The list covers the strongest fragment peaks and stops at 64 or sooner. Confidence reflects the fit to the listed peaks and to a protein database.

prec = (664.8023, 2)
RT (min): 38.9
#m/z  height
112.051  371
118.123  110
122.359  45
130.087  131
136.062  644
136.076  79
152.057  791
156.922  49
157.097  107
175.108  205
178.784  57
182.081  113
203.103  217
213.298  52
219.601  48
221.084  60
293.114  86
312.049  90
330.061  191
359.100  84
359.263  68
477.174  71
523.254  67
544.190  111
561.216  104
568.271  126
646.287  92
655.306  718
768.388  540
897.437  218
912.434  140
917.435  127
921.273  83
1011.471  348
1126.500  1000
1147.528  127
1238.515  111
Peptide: TTDNEISRTEY, near certain, 99%
Modifications: none; Calculated mass: 1327.5892 Da; Mass error: +0.6 ppm; Matched intensity: 54%; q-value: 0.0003; Protein match: Vezatin (VEZT, Q9HBM0); Taxon: Homo sapiens; Order not fixed by the main ion series: T9-E10
Fragment ions: {"182.08": "y1", "568.27": "y4", "655.31": "y5", "768.39": "y6", "897.44": "y7", "1011.47": "y8", "1126.50": "y9", "203.10": "b2", "561.22": "b5", "917.44": "b8", "1147.53": "b10", "293.11": "y2-H2O", "544.19": "b5-NH3", "175.11": "a2", "136.08": "immonium Y"}

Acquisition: The sample was obtained from Homo sapiens. Conditions of this sample: material: primary tumor tissue (rectum); clinical group: rectum adenocarcinoma; extract: HLA class I peptides (W6/32 immunoprecipitation). Peptides analyzed as is, no protease digest. The data come from Orbitrap Ascend.